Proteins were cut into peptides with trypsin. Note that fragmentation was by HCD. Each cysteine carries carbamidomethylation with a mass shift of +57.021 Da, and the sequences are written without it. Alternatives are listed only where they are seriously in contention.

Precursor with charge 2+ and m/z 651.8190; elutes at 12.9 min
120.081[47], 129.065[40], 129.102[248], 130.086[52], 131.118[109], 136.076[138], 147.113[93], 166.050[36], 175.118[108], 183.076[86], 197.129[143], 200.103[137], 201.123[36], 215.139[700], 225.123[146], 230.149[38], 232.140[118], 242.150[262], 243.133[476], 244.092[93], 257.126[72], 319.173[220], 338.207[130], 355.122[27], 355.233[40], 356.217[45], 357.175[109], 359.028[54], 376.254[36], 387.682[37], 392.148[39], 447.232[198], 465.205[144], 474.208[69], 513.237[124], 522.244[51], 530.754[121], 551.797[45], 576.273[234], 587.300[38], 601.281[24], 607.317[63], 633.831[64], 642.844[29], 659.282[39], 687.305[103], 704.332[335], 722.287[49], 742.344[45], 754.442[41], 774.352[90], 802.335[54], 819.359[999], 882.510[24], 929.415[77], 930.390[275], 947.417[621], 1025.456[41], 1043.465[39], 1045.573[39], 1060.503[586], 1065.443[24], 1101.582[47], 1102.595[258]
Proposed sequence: EILQDQEQSGR
Match probability: 99%
Modifications: none; Calculated mass: 1301.6212 Da; Precursor mass error: +1.8 ppm; Share of listed intensity explained: 72%; Backbone bonds with an ion: 10 of 10; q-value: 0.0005; Stretches of unproven order: none
Annotation:
175.118 y1
215.139 a2
225.123 b2-H2O
232.140 y2
242.150 internal LQ
243.133 b2
244.092 internal QD
319.173 y3
338.207 b3-H2O
355.233 internal ILQ
356.217 b3
357.175 internal LQD
447.232 y4
465.205 y8-H2O(2+)
474.208 y8(2+)
522.244 y9-NH3(2+)
530.754 y9(2+)
576.273 y5
587.300 y10(2+)
687.305 y6-NH3
704.332 y6
802.335 y7-NH3
819.359 y7
929.415 y8-H2O
930.390 y8-NH3
947.417 y8
1043.465 y9-NH3
1060.503 y9